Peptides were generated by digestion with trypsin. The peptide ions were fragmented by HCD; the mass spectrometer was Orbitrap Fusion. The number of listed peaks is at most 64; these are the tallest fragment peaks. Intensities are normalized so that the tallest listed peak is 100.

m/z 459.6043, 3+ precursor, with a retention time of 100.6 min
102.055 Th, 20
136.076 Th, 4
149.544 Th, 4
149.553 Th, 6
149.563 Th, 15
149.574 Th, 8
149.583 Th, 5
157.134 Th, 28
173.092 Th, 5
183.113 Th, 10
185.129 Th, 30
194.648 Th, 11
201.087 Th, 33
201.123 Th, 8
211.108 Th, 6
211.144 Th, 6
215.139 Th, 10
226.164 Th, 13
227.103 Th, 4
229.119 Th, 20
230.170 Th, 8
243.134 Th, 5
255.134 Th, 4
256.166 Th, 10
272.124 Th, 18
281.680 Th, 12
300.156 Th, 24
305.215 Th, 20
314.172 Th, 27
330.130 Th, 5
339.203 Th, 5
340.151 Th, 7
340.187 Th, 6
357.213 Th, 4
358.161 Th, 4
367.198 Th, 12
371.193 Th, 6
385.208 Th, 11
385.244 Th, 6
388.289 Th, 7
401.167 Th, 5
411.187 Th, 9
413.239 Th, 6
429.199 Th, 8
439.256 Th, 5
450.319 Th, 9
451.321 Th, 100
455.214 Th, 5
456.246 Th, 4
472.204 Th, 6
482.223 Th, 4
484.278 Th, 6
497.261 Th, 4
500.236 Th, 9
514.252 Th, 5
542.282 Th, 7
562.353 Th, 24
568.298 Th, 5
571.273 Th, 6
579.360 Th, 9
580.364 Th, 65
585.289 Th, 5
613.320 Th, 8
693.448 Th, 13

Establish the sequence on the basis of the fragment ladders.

The precursor has m/z 459.6043 and charge 3+, which gives a neutral mass of 1375.791 Da.

With water plus a proton (19.018) as the starting point, the y ladder from the C-terminus reads:
y1 451.321: +432.303 = K(+304.21)
y2 580.364: +129.043 = E
y3 693.448: +113.084 = L/I
From the last y ion up to MH+: 683.35 = an unassigned stretch

In the b series, reading runs from the N-terminus and begins at a proton (1.007):
b2 185.129: +184.122 = a mass that would fit A + L/I
b3 314.172: +129.043 = E
b4 413.239: +99.067 = V
b5 542.282: +129.043 = E
b6 613.320: +71.038 = A

From b 613.320, y 693.448 and the neutral mass: 71.04 = A

From these steps alone: [184.122]EVEAALEK[TMTpro]. Any L could be I.

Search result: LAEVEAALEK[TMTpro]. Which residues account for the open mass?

Gap 184.122 -> LA (184.121)
Peptide mass: 1375.788 Da (calculated).

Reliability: very strong
Fragment assignments:
  451.321 y(1)
  226.164 y(1)^2+
  580.364 y(2)
  693.448 y(3)
  185.129 b(2)
  314.172 b(3)
  413.239 b(4)
  542.282 b(5)
  613.320 b(6)
  562.353 y(2)-18
  281.680 y(2)-18^2+
  157.134 a(2)
  385.244 a(4)
  173.092 internal AE-28
  201.087 internal AE
  201.123 internal EV-28
  211.108 internal EV-18
  215.139 internal LE-28
  229.119 internal EV
  243.134 internal LE
  256.166 internal AAL
  272.124 internal EAA
  300.156 internal AEV
  340.151 internal EVE-18
  358.161 internal EVE
  371.193 internal VEAA
  385.208 internal EAAL
  429.199 internal AEVE
  102.055 E immonium
  305.215 intact tag